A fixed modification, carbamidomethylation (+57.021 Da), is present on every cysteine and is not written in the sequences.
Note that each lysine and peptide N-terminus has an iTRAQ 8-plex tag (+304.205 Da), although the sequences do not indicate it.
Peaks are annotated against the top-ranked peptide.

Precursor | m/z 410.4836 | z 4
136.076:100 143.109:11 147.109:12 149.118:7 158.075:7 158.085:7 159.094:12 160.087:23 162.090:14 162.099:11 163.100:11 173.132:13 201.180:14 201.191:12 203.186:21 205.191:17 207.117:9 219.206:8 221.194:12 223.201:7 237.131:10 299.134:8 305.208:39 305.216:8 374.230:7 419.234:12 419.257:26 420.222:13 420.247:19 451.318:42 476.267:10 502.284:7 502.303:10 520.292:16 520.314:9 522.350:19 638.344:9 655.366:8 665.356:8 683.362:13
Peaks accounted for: y1+ +K = 451.318; y2+ +A = 522.350; b1+ +N = 419.257; b3+ +TY = 683.362; b2-H2O+ = 502.284; b3-H2O+ = 665.356; a3+ = 655.366; Imm-Y = 136.076
Candidate sequences:
  NTYYASIAK (confidence 0.99)
Modifications: only the fixed ones; Calculated mass: 1637.9238 Da; Share of listed intensity explained: 36%; Bonds covered: 4 of 8; Source protein: Medium-chain specific acyl-CoA dehydrogenase, mitochondrial (ALDH1A3, A0ABI7Y1A1); Organism: Felis catus; Precursor neutral mass: 1637.905 Da

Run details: The sample was obtained from Felis catus. Recorded for this sample: time: 7 days post-infection. The protein sample was treated with trypsin for digestion. Instrument of acquisition: TripleTOF 5600.